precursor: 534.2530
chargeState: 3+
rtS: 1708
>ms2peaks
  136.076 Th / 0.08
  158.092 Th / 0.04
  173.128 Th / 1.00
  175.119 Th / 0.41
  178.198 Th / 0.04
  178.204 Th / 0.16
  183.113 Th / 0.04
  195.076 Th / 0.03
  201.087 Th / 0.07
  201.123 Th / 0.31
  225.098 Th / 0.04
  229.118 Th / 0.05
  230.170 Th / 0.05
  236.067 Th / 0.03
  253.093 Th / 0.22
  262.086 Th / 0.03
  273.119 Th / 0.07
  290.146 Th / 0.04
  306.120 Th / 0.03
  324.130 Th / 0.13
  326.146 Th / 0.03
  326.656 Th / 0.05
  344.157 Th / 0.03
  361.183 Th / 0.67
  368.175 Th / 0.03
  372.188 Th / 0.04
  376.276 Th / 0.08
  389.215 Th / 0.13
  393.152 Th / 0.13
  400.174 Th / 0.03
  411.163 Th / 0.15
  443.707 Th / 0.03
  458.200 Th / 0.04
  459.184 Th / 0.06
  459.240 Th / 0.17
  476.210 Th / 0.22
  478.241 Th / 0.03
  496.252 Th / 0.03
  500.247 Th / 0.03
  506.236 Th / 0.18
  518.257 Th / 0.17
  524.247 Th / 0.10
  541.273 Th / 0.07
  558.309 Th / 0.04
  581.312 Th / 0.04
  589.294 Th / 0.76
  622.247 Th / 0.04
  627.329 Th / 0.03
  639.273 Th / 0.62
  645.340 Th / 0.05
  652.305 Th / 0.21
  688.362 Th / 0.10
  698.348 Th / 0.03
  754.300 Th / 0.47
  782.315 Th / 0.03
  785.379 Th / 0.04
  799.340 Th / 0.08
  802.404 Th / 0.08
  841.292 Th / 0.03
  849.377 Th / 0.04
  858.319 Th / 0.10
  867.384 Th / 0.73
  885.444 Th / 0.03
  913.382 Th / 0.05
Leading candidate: DHASIQM[Oxidation]NVAEVDR - confident
Chemical formula: C64H105N21O25S | Theoretical neutral mass: 1599.7311 Da | Precursor error: +3.8 ppm | Explained intensity: 38% | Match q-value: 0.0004 | Residues whose order the peaks leave open: D1-H2
Assigned peaks: y1-NH3 158.092, y1 175.119, a2 225.098, b2 253.093, y2-NH3 273.119, y2 290.146, b3-H2O 306.120, b3 324.130, b6²⁺ 326.656, y3-NH3 372.188, y3 389.215, b4-H2O 393.152, b7²⁺ 400.174, b4 411.163, a5 496.252, y4-H2O 500.247, b5-H2O 506.236, y4 518.257, b5 524.247, y5 589.294, b6 652.305, y6 688.362, b7-NH3 782.315, y7-NH3 785.379, b7 799.340, y7 802.404, y8-CH4SO 885.444, b8 913.382

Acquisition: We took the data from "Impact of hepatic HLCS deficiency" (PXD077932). Biological source: Mus musculus. Experimental condition: run type: fraction series; material: liver; genotype: Hlcs floxed; time: 24 h fasted; tmt mix: eGFP-injected control and iCre-injected Hlcs liver knockout; fraction: 11. Protease for the digest: trypsin. Peptides were fragmented with HCD and the spectra were recorded on Orbitrap Fusion Lumos.